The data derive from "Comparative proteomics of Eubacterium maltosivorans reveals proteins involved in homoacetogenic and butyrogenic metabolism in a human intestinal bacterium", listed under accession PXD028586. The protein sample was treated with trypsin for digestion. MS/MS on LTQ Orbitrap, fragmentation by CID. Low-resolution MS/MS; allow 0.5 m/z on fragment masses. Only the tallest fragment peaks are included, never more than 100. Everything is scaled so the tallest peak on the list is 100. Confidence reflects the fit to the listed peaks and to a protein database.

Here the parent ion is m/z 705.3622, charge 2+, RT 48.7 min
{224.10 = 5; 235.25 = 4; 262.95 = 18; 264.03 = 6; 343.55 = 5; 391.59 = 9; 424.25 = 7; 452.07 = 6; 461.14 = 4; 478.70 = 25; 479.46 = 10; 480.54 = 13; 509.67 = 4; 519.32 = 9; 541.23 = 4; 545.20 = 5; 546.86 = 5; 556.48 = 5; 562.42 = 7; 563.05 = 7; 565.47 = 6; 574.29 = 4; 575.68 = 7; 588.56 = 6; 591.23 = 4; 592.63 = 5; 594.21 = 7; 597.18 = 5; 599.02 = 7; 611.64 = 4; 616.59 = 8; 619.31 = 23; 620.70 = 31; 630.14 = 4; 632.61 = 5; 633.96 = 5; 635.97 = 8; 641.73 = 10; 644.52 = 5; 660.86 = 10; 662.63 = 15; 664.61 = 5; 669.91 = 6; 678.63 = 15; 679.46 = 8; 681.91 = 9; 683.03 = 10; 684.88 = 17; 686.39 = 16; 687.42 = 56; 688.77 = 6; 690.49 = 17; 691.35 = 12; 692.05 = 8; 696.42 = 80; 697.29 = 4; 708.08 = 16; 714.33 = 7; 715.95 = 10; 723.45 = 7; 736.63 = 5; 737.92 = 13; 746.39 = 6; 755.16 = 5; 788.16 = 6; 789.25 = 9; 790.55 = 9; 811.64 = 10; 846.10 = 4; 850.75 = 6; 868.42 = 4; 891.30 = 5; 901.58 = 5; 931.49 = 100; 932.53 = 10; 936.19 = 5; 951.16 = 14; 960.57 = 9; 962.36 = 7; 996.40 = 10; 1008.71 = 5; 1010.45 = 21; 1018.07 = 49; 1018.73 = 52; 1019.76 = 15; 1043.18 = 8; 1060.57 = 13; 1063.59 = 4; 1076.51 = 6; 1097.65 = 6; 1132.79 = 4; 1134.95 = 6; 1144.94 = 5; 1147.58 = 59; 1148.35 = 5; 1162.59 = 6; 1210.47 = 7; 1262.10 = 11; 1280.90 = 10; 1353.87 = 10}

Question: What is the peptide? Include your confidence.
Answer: VYESPDVTGTLTK
Match confidence: 99%

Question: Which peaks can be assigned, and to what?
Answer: 235.25 a2 | 262.95 b2 | 461.14 b4-H2O | 519.32 y5 | 620.70 y6 | 696.42 precursor-H2O²⁺ | 790.55 b7 | 891.30 b8 | 931.49 y9 | 932.53 y9+i | 1018.73 y10 | 1019.76 y10+i | 1147.58 y11 | 1162.59 b11

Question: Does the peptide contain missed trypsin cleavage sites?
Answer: No missed cleavages.

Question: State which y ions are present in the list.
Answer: y5, y6, y9, y10 and y11.